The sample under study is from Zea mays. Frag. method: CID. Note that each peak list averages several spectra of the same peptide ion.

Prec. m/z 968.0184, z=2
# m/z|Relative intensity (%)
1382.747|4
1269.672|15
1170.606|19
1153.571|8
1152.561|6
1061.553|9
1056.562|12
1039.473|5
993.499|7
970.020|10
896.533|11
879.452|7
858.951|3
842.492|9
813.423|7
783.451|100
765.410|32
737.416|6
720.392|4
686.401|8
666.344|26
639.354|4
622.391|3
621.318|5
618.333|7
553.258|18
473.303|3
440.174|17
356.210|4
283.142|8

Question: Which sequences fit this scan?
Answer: FYELLVNC(+57.02)IPPESILK (99%)

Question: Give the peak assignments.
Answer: y6 at 686.401, y7 at 783.451, y8 at 896.533, y9 at 1056.562, y10 at 1170.606, y11 at 1269.672, y12 at 1382.747, b3 at 440.174, b4 at 553.258, b5 at 666.344, b6 at 765.410, b7 at 879.452, b8 at 1039.473, b9 at 1152.561, y10-NH3 at 1153.571, a2 at 283.142, a6 at 737.416, internal ELL at 356.210

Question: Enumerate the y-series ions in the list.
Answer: y6, y7, y8, y9, y10, y11 and y12.

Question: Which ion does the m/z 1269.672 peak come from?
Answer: The signal at m/z 1269.672 is annotated y11: the last 11 residues (VNCIPPESILK), charge 1+.